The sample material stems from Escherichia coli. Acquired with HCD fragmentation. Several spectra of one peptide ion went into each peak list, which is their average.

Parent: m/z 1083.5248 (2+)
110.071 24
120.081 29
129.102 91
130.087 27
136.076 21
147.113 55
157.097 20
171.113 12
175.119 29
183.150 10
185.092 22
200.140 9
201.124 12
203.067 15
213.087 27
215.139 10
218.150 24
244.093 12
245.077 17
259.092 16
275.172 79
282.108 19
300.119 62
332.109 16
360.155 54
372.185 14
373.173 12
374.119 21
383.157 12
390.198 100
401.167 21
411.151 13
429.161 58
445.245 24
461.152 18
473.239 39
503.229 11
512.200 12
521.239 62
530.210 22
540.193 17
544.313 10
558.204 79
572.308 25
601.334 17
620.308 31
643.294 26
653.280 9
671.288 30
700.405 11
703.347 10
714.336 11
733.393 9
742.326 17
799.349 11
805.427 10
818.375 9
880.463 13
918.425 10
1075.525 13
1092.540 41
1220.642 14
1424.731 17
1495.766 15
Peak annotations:
147.113,y1 +K
218.150,y2 +A
275.172,y3 +G
390.198,y4 +N[+0.9840]
521.239,y5 +M
620.308,y6 +V
733.393,y7 +I
880.463,y8 +F
1092.540,y10 +PD
1220.642,y11 +K
1424.731,y13 +GF
1495.766,y14 +A
185.092,b2 +PS
300.119,b3 +D
429.161,b4 +E
558.204,b5 +E
671.288,b6 +L
742.326,b7 +A
799.349,b8 +G
129.102,y1-H2O
130.087,y1-NH3
200.140,y2-H2O
201.124,y2-NH3
372.185,y4-H2O
373.173,y4-NH3
282.108,b3-H2O
411.151,b4-H2O
540.193,b5-H2O
653.280,b6-H2O
157.097,a2
401.167,a4
530.210,a5
643.294,a6
714.336,a7
203.067,SD internal
213.087,PD internal
244.093,N[+0.9840]GA internal
245.077,DE internal
259.092,EE internal
332.109,SDE internal
360.155,PDF internal
374.119,DEE internal
461.152,SDEE internal
473.239,PDFI internal
572.308,PDFIV internal
703.347,PDFIVM internal
120.081,F immonium
Best hit: PSDEELAGFKPDFIVMN[+0.9840]GAK, 0.99
Formula: C97H148N22O32S
Protein's organism: Escherichia coli